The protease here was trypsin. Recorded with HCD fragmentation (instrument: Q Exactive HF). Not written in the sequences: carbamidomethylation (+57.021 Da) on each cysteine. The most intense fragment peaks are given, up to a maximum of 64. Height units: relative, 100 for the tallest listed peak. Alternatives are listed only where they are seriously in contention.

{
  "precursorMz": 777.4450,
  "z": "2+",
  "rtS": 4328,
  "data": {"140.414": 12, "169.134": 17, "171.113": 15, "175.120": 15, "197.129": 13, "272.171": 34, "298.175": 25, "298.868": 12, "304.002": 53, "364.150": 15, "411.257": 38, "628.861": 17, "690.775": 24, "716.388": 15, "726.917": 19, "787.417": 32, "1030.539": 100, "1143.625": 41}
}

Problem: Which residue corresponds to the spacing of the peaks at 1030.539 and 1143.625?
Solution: It works out to 113.086, which fits leucine or isoleucine (L/I) (residue mass 113.084).

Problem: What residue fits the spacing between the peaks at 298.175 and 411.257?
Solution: The difference is 113.082, which corresponds to leucine or isoleucine (L/I), residue mass 113.084.

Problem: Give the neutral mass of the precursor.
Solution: Mass (neutral) 1552.875 Da, computed as (m/z − 1.00728) × 2.

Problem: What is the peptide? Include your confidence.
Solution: TPVLLGSVAHQIYR (near certain, 99%)

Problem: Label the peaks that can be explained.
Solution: [(169.134, "PV-CO internal"), (171.113, "a2"), (175.120, "y1"), (197.129, "PV internal"), (298.175, "b3"), (411.257, "b4"), (628.861, "y11++"), (716.388, "y5"), (726.917, "y13++"), (787.417, "y6"), (1030.539, "y9"), (1143.625, "y10")]

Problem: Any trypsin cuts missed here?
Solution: None.

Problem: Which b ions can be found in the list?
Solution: b3 and b4.